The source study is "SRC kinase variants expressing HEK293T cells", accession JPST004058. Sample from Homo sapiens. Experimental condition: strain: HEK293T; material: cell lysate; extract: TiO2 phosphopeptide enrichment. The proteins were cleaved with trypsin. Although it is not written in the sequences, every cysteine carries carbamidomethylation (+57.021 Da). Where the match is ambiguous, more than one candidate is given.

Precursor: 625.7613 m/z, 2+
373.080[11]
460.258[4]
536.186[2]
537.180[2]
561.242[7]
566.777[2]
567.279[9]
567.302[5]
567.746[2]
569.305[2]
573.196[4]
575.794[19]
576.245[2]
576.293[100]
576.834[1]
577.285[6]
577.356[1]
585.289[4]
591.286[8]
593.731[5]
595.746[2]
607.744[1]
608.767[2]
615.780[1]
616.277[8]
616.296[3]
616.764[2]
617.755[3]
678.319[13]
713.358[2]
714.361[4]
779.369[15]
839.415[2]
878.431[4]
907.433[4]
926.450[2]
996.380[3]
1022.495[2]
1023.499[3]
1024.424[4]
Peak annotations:
ion	m/z
y7	591.286
y8	678.319
y9	779.369
y10	878.431
b2	373.080
b4	573.196
Proposed peptide: Y[+79.9663]EVTSGGGGTSR (fairly high, 90%)
Modifications: phosphorylation on Y1 | Calculated monoisotopic mass: 1249.4976 Da | Matched intensity: 20% | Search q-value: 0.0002 | Source protein: Desmoplakin (DSP, P15924) | Protein positions: 28-39 | Measured neutral mass: 1249.508 Da | Order taken from the database: Y1-E2, G6-R12